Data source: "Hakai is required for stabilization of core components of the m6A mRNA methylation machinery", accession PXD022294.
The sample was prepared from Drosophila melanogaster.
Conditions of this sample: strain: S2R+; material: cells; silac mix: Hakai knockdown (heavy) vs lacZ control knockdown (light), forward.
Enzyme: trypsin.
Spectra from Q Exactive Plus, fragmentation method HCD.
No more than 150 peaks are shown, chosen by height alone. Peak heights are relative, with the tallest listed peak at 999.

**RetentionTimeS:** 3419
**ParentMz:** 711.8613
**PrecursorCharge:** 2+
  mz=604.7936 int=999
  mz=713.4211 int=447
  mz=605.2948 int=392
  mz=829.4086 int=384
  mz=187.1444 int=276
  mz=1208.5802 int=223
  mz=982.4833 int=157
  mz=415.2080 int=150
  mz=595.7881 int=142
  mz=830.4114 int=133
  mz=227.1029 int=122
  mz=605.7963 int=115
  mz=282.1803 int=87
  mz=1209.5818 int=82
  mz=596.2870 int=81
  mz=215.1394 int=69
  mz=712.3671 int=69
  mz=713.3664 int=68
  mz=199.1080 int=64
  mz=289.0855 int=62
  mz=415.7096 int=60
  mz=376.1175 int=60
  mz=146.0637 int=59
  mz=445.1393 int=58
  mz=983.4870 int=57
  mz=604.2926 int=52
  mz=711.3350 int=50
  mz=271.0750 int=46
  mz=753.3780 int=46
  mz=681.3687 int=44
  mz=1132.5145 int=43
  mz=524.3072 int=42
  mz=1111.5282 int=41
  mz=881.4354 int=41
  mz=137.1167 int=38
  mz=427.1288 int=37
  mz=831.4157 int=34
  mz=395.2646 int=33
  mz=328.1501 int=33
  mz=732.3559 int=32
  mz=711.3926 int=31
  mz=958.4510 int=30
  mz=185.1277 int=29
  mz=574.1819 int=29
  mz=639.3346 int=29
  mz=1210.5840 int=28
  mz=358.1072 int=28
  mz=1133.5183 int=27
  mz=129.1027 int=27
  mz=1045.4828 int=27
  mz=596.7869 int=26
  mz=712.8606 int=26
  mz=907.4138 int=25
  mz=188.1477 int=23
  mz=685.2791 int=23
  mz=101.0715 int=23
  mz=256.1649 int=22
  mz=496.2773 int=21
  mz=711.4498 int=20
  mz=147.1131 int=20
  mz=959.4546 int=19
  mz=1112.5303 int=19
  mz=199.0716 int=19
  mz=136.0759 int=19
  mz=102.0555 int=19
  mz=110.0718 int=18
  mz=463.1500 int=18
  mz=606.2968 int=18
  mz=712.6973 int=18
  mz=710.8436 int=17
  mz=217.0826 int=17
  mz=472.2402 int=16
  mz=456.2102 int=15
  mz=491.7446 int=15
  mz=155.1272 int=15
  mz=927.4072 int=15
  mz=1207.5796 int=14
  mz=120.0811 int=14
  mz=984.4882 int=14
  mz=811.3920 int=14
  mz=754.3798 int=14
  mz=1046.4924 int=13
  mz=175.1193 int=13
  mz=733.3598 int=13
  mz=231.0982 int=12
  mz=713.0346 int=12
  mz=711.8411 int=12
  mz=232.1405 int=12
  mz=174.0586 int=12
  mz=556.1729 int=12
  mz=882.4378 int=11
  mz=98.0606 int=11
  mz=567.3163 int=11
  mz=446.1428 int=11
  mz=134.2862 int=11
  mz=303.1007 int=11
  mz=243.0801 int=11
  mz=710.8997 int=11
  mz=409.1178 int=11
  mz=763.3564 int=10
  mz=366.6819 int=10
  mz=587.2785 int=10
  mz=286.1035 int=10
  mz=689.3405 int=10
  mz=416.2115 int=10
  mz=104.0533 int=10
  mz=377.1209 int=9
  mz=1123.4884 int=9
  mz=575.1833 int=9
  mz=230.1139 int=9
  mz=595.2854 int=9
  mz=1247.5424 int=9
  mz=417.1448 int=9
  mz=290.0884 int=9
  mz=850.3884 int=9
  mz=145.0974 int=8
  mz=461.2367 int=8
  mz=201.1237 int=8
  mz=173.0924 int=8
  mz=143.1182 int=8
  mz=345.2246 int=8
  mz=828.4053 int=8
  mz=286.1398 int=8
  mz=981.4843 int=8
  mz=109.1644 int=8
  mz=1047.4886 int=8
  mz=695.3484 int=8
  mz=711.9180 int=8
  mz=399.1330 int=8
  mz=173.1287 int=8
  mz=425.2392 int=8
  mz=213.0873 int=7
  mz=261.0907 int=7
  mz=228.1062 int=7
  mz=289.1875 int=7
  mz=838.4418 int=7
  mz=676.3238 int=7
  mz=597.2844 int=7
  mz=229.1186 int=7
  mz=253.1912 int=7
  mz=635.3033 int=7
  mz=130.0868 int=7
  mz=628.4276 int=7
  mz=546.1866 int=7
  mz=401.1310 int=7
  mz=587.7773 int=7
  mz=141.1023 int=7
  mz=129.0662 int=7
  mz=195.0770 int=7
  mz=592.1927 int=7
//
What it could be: {"TIPETQNDELPR[+10.0083]": 0.99}
PTMs: a heavy SILAC label on R12
Formula: C53[13C]6H97N13[15N]4O23
Precursor mass error: +3.8 ppm
Share of listed intensity explained: 53%
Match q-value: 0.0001
Protein match: Large subunit GTPase 1 homolog (Ns3, Q9W590)
Order not fixed by the main ion series: T1-I2
Matched peaks:
* 604.7936 = y10²⁺
* 605.2948 = y10²⁺+i
* 187.1444 = a2
* 1208.5802 = y10
* 982.4833 = y8
* 595.7881 = y10-H2O²⁺
* 227.1029 = internal-PE
* 605.7963 = y10²⁺+2i
* 282.1803 = y2
* 1209.5818 = y10+i
* 596.2870 = y10-H2O²⁺+i
* 215.1394 = b2
* 199.1080 = internal-PE-CO
* 983.4870 = y8+i
* 753.3780 = y6
* 524.3072 = y4
* 1111.5282 = y9
* 881.4354 = y7
* 395.2646 = y3
* 328.1501 = internal-PET
* 185.1277 = y1
* 639.3346 = y5
* 1210.5840 = y10+2i
* 596.7869 = y10-H2O²⁺+2i
* 188.1477 = a2+i
* 685.2791 = internal-PETQND
* 101.0715 = Q immonium
* 1112.5303 = y9+i
* 102.0555 = E immonium
* 606.2968 = y10²⁺+3i
* 456.2102 = internal-PETQ
* 491.7446 = y8²⁺
* 984.4882 = y8+2i
* 754.3798 = y6+i
* 231.0982 = internal-ET
* 882.4378 = y7+i
* 230.1139 = internal-TQ
* 213.0873 = internal-ET-H2O
* 228.1062 = internal-PE+i
* 597.2844 = y10-H2O²⁺+3i